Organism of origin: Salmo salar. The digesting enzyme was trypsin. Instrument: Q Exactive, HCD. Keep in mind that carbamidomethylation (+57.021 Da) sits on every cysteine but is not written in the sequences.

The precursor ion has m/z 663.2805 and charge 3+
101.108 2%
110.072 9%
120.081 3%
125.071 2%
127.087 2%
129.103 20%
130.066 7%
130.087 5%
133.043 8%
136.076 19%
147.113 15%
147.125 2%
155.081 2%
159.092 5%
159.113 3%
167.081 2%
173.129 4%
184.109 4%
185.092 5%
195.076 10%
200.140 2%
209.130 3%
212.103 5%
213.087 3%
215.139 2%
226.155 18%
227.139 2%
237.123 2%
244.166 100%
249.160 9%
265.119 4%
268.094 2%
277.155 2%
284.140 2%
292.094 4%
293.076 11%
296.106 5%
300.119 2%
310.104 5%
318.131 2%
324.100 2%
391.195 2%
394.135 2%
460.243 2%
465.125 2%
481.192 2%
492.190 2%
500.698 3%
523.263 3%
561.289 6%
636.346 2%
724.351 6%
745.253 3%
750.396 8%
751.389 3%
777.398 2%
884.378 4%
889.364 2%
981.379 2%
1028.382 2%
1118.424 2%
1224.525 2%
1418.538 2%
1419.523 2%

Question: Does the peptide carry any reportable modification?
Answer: Nope.

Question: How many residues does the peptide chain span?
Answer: A total of 17 residues.

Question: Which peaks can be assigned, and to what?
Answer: imm. K = 101.108 | imm. H = 110.072 | GP-CO internal = 127.087 | y(1)-H2O = 129.103 | y(1)-NH3 = 130.087 | imm. C(cam) = 133.043 | imm. Y = 136.076 | y(1) = 147.113 | GP internal = 155.081 | imm. W = 159.092 | a(2) = 184.109 | PD-CO internal = 185.092 | b(2)-NH3 = 195.076 | b(2) = 212.103 | PD internal = 213.087 | y(2)-H2O = 226.155 | y(2)-NH3 = 227.139 | YT-CO internal = 237.123 | y(2) = 244.166 | YT internal = 265.119 | PW internal = 284.140 | CY-CO internal = 296.106 | TTD-H2O internal = 300.119 | b(3)-NH3 = 310.104 | TTD internal = 318.131 | CY internal = 324.100 | y(4) = 460.243 | YTTD internal = 481.192 | y(5) = 561.289 | y(6) = 724.351 | y(7) = 884.378 | y(10) = 1224.525

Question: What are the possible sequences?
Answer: NPDGDQHGPWCYTTDPK
Estimated probability: 0.99
Next best: none

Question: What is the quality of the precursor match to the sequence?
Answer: The theoretical value, m/z 663.2795, yields a relative error of +1.5 ppm.

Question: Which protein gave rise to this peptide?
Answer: Hepatocyte growth factor-like protein isoform X1 (LOC106566001, A0A1S3LE48), residues 441 to 457 (shared; other genes: 1).

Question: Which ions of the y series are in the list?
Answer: y1, y2, y4, y5, y6, y7 and y10.

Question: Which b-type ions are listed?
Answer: b2.